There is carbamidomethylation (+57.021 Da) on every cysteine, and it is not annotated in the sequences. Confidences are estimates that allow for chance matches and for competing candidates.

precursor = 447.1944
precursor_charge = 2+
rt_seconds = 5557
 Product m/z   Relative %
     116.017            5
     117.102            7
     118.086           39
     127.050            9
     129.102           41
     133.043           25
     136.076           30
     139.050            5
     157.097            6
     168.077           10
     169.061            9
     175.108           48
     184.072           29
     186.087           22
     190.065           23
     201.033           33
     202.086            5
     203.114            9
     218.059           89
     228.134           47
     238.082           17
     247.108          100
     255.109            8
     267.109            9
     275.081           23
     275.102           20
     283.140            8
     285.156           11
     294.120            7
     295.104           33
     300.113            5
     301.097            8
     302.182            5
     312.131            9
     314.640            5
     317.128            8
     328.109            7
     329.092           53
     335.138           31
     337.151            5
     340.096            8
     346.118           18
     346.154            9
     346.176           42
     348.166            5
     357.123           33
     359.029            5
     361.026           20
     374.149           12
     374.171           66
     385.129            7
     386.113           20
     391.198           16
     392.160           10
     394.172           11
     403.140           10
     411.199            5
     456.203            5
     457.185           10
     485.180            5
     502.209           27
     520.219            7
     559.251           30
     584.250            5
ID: (pyro)-QYVQGCGV
Confidence: 99%
Other candidates: -
Mods: cyclisation to pyroglutamate on the N-terminus
Chemical formula: C38H56N10O13S
Backbone bonds with an ion: 6 of 7
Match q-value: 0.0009
Fragment annotation: y1 (118.086) | y2 (175.108) | y3 (335.138) | y4 (392.160) | y5 (520.219) | b2 (275.102) | b3 (374.171) | b5 (559.251) | y2-H2O (157.097) | y3-H2O (317.128) | y4-H2O (374.149) | a2 (247.108) | a3 (346.176) | internal GCG (275.081) | internal VQG (285.156) | internal QGC (346.118) | internal YVQ (391.198) | internal QGCG (403.140) | immonium C(cam) (133.043) | immonium Y (136.076)

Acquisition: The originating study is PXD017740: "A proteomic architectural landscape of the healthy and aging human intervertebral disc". Species of origin: Homo sapiens. The sample: material: intervertebral disc; extract: 4M guanidine hydrochloride extract, tryptic peptides; fraction: high pH reversed-phase fraction 2. Protein digestion was performed with trypsin. Acquired on Orbitrap Fusion Lumos with HCD.